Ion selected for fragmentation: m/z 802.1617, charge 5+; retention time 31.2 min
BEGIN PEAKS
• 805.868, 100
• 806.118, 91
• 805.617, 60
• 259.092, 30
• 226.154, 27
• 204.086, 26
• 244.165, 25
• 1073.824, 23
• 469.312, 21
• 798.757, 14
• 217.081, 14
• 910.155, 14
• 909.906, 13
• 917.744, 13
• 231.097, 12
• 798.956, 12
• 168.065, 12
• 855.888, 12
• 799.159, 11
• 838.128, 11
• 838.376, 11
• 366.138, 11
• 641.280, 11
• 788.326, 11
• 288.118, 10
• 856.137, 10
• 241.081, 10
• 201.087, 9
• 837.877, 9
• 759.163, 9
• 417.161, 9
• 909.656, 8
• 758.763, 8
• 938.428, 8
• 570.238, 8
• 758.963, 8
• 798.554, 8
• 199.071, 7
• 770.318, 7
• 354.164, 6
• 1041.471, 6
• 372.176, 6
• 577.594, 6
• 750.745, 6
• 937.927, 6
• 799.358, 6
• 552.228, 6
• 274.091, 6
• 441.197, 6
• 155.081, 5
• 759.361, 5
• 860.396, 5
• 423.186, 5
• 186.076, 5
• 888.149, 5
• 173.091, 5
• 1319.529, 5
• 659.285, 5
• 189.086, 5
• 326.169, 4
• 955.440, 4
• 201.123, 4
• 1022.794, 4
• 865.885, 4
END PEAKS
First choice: EEISEAEPGGGSLGDGRPPEESAHEMMEEEEEIPKPK
Match confidence: good, 90%
Modified residues: none
Backbone bonds with an ion: 10 of 36
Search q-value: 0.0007
Precursor neutral mass: 4005.772 Da
Order taken from the database: S4-A6, G9-S12, G14-D15, G16-I33, P34-K35, P36-K37
Peak assignments: {"y2": 244.17, "y4": 469.31, "y22+++": 860.40, "y24+++": 917.74, "y25+++": 955.44, "y29+++": 1041.47, "y30+++": 1073.82, "b2": 259.09, "b3": 372.18, "b6": 659.29, "b7": 788.33, "y2-H2O": 226.15, "b2-H2O": 241.08, "b3-H2O": 354.16, "b4-H2O": 441.20, "b5-H2O": 570.24, "b6-H2O": 641.28, "b7-H2O": 770.32, "b19-NH3++": 909.91, "a2": 231.10, "precursor-H2O^5": 798.55, "precursor-NH3^5": 798.76, "internal SEA": 288.12, "internal SEAE": 417.16, "precursor-NH3^5 isotope": 798.96, "precursor-NH3^5 2nd isotope": 799.16, "precursor-NH3^5 3rd isotope": 799.36}

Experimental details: Protein digestion was performed with trypsin. Fragmentation mode: HCD.